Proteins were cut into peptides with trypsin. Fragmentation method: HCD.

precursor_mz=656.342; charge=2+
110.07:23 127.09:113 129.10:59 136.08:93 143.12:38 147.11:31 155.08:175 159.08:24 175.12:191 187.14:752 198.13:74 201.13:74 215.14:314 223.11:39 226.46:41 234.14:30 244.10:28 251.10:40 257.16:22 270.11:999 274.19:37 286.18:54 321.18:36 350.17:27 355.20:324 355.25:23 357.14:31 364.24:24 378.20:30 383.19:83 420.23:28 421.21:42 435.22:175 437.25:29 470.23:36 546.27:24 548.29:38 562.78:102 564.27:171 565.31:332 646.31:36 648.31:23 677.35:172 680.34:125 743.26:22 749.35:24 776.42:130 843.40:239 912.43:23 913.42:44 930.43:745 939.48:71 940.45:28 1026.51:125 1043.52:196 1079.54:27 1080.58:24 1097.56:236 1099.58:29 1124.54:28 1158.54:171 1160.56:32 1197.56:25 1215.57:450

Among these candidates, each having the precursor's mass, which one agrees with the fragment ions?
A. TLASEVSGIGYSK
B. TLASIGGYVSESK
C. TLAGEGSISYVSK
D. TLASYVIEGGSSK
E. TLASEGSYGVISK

The answer is D.

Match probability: 99%
Annotation:
y1-H2O+ 129.10
Imm-Y 136.08
y1+ 147.11
a2+ 187.14
b2+ 215.14
y2+ 234.14
int EGG 244.10
b3+ 286.18
y3+ 321.18
int SYV 350.17
b4-H2O+ 355.20
y4+ 378.20
int ASYV 421.21
y5+ 435.22
y6+ 564.27
y7+ 677.35
y8+ 776.42
y9+ 939.48
y10+ 1026.51
y11-H2O+ 1079.54
y11+ 1097.56